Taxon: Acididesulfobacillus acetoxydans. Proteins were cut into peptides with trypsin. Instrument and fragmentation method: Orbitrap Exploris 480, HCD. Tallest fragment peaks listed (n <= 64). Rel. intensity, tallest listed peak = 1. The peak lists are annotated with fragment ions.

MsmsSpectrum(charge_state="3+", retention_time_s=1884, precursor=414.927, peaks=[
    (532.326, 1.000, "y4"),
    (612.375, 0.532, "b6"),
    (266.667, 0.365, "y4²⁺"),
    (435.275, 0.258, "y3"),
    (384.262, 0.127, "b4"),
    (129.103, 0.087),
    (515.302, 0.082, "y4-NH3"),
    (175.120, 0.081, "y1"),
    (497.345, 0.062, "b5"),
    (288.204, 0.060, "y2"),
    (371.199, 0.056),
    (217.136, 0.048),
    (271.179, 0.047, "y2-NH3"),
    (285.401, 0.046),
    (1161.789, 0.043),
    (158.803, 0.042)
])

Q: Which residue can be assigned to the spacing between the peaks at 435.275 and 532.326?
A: The gap equals 97.051 and corresponds to proline (P), which has a residue mass of 97.053.

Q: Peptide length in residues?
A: The peptide has 11 residues.

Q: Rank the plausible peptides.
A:
1. KLAAIDVPFLR, probability 99%

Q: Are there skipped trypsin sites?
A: 1, C-terminal to K1.

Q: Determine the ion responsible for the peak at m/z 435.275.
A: What appears at m/z 435.275 is y3, namely the last 3 residues (FLR), charge 1+.

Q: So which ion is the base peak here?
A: You are looking at y4 at m/z 532.326, which corresponds to the last 4 residues (PFLR), charge 1+.

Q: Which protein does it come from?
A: HD/PDEase domain protein (DEACI_0302, A0A8S0XAC0), residues 127 to 137.